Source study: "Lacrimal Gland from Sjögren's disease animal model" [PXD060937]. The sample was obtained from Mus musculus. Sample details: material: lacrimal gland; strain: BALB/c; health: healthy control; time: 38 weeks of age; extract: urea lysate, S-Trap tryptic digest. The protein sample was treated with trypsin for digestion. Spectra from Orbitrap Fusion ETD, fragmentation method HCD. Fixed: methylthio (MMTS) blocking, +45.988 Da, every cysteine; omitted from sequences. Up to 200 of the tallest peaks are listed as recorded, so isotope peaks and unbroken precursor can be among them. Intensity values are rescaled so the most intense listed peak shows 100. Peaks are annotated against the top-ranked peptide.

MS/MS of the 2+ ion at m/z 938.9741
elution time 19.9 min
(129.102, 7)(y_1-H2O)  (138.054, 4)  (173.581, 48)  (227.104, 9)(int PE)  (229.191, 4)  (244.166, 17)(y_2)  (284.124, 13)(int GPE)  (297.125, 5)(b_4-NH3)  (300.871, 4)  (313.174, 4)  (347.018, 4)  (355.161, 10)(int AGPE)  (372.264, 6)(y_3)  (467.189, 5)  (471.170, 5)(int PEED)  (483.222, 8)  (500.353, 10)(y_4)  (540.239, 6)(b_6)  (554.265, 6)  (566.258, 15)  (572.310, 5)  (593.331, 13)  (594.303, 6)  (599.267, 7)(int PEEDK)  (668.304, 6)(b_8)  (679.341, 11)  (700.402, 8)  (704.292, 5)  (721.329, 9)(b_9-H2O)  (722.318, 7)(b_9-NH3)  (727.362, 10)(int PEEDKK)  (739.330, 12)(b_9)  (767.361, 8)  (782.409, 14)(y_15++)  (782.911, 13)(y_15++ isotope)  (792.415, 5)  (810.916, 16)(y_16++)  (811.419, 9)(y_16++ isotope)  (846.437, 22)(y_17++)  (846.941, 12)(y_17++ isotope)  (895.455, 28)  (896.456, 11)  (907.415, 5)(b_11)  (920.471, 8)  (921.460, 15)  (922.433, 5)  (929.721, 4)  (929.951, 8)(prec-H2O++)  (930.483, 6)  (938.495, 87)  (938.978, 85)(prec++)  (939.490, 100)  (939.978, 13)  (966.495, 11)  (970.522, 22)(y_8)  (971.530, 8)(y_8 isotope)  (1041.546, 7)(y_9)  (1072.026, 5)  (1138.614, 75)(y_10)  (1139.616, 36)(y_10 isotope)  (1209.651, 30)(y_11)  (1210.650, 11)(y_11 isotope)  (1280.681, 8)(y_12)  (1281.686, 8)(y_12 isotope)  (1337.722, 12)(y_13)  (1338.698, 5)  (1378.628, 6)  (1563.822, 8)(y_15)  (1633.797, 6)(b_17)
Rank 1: GQAGPEGAAPAPEEDKKPK (confidence 99%)
Elemental formula: C80H129N23O29 | Explained intensity: 54% | Backbone bonds with an ion: 12 of 18 | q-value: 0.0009 | Protein: Hypoxia up-regulated protein 1 (Hyou1, Q9JKR6) | Species: Mus musculus | Observed mass: 1875.934 Da | Stretches of unproven order: G1-Q2, P5-E6, P12-D15, P18-K19